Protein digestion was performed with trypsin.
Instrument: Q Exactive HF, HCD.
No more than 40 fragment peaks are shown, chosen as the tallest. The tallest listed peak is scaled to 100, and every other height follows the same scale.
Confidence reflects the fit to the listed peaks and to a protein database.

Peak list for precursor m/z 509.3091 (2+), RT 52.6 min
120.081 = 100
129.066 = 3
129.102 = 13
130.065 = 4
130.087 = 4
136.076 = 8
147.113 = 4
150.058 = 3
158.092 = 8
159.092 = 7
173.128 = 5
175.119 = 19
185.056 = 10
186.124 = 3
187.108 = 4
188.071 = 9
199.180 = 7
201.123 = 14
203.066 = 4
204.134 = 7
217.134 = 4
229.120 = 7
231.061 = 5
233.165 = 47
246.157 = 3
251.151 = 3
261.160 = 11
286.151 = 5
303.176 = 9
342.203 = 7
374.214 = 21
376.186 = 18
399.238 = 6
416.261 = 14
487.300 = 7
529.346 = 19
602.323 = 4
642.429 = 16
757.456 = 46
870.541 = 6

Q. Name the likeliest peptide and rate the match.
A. FLDILLGAR [near certain]

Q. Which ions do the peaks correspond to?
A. 120.08 immonium F, 129.07 internal GA, 158.09 y1-NH3, 175.12 y1, 201.12 internal LD-CO, 229.12 internal LD, 233.17 a2, 246.16 y2, 261.16 b2, 286.15 y3-NH3, 303.18 y3, 342.20 internal LDI, 376.19 b3, 399.24 y4-NH3, 416.26 y4, 529.35 y5, 642.43 y6, 757.46 y7, 870.54 y8

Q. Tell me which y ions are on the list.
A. y1, y2, y3, y4, y5, y6, y7 and y8.